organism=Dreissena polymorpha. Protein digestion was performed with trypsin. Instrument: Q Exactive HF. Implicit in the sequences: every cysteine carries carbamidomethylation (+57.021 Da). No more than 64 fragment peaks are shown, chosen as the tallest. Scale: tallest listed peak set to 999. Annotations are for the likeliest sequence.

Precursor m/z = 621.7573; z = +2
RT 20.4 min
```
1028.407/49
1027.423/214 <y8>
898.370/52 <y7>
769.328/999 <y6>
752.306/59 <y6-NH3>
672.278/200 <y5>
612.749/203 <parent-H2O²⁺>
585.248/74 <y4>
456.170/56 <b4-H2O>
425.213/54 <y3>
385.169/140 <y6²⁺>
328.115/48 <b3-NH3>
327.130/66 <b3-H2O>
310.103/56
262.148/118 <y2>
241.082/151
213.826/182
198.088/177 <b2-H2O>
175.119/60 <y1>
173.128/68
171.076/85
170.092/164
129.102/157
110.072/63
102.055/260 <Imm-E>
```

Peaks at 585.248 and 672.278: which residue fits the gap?
The two peaks differ by 87.030; this matches serine (S), residue mass 87.032.

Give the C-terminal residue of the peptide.
The residue is arginine (R).

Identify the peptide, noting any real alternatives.
QSEEPSCYSR (99%)